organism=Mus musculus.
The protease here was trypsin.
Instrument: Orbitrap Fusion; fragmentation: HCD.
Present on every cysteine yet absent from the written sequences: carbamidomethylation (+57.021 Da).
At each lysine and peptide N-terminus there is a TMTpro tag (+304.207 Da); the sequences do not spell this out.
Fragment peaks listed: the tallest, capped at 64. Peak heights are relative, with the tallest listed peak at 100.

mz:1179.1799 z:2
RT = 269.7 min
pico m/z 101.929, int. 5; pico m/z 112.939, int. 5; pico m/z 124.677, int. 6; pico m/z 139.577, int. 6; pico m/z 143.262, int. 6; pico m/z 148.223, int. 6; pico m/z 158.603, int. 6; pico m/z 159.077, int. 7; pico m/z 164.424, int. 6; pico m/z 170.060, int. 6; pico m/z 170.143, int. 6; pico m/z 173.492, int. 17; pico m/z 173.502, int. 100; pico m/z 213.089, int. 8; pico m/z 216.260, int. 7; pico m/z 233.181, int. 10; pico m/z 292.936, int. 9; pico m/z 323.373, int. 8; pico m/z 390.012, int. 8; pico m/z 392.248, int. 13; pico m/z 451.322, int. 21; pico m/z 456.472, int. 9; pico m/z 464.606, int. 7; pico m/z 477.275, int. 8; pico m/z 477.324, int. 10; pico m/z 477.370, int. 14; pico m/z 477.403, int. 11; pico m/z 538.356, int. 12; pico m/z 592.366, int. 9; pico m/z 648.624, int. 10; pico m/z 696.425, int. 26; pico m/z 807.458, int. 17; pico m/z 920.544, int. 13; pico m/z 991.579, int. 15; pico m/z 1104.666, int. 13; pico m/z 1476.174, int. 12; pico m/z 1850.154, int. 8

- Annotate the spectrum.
  451.322: y1+ | 538.356: y2+ | 696.425: y4+ | 392.248: b1+ | 592.366: b3+ | 807.458: b5+ | 920.544: b6+ | 991.579: b7+ | 1104.666: b8+

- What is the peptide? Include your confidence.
  SLSSQLALELDTVGTSK
P(correct): 0.99
Next best: none